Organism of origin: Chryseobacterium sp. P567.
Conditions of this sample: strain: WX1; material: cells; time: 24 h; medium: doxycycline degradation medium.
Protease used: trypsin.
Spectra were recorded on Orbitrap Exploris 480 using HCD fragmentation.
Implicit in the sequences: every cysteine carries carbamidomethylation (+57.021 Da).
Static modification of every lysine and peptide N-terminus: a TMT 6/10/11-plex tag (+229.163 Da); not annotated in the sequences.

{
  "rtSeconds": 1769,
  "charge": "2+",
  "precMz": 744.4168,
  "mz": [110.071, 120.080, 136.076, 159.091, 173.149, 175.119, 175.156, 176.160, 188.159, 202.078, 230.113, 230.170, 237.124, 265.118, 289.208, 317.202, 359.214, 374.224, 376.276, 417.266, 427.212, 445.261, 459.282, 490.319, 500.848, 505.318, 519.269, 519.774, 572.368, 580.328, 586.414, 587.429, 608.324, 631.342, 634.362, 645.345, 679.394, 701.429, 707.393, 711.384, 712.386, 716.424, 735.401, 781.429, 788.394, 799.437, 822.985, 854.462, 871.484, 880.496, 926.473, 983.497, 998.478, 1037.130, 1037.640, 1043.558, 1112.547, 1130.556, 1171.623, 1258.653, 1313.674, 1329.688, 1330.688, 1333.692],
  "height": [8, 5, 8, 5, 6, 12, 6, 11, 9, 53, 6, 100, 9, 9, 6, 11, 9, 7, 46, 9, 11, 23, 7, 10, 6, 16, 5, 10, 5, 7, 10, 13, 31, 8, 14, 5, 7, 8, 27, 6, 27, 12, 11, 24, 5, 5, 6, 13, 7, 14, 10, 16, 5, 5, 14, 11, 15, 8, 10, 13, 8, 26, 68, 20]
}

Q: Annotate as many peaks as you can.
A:
- y1 +K, 376.276
- y2 +E, 505.318
- y3 +E, 634.362
- y4 +F, 781.429
- y5 +V, 880.496
- y6 +Y, 1043.558
- y8 +GA, 1171.623
- b1 +S, 317.202
- b2 +G, 374.224
- b3 +A, 445.261
- b4 +Y, 608.324
- b5 +V, 707.393
- b6 +F, 854.462
- b7 +E, 983.497
- b8 +E, 1112.547
- a1, 289.208
- a3, 417.266
- a4, 580.328
- a5, 679.394
- p-18^2, 735.401
- immonium F, 120.080
- immonium Y, 136.076
- tag ion, 230.170

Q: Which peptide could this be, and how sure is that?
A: SGAYVFEEK (90%)

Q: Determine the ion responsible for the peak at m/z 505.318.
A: m/z 505.318 represents y2, namely the last 2 residues (EK), charge 1+.